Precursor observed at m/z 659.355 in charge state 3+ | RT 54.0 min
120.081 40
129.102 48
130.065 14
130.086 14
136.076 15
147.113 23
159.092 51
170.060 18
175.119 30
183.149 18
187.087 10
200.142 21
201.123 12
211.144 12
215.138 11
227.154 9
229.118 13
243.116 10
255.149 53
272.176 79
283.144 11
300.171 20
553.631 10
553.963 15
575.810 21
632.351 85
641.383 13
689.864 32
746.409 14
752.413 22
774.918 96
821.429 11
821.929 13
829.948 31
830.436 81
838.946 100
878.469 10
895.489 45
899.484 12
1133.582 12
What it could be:
1. WLQGLDLSFFPRNINR - 0.99
Modifications: none; Chemical formula: C92H138N26O23; Share of listed intensity explained: 69%; Observed mass: 1975.043 Da; Order not shown by the fragments: S8-N15
Fragment ions:
| m/z | ion |
|---|---|
| 120.081 | F immonium |
| 159.092 | W immonium |
| 175.119 | y1+ |
| 201.123 | internal-LS |
| 229.118 | internal-LD |
| 272.176 | a2+ |
| 300.171 | b2+ |
| 575.810 | y9++ |
| 632.351 | y10++ |
| 689.864 | y11++ |
| 746.409 | y12++ |
| 752.413 | y6-NH3+ |
| 774.918 | y13++ |
| 829.948 | y14-H2O++ |
| 830.436 | y14-NH3++ |
| 838.946 | y14++ |
| 895.489 | y15++ |
| 899.484 | y7-NH3+ |
| 1133.582 | y9-NH3+ |

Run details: Experimental condition: run type: standard. The peptide ions were fragmented by HCD. The sample consists of synthetic peptides.